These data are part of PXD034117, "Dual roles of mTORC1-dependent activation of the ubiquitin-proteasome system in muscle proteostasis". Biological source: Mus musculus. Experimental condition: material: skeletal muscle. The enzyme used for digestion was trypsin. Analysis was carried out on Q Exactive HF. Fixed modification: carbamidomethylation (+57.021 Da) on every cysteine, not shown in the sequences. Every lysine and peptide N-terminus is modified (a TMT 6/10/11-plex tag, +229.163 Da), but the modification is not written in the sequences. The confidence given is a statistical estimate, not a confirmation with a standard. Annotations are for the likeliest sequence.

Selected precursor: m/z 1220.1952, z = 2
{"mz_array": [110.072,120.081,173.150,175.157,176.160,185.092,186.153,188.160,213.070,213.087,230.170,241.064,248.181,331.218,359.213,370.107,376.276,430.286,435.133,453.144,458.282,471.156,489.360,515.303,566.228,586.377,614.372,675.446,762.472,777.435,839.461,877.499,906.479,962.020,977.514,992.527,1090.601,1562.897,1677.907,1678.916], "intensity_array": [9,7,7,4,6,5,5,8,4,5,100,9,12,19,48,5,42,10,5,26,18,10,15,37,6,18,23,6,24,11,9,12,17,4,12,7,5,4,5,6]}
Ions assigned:
- 376.276: y1
- 489.360: y2
- 675.446: y3
- 762.472: y4
- 877.499: y5
- 992.527: y6
- 359.213: b1
- 458.282: b2
- 515.303: b3
- 614.372: b4
- 777.435: b5
- 906.479: b6
- 977.514: b7
- 1090.601: b8
- 1562.897: b10
- 1677.907: b11
- 839.461: b11 2+
- 331.218: a1
- 430.286: a2
- 586.377: a4
- 230.170: tag ion
- 1678.916: b11 isotope
Best candidate: EVGVYEALKDDSWLK (prob. 99%)
Mods: only the fixed ones
Elemental formula: C104[13C]12H182N21[15N]3O32
Precursor mass error: +3.8 ppm
Matched intensity: 77%
Bonds covered: 14 of 14
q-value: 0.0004
Protein match: Malate dehydrogenase, cytoplasmic (Mdh1, P14152)
Organism: Mus musculus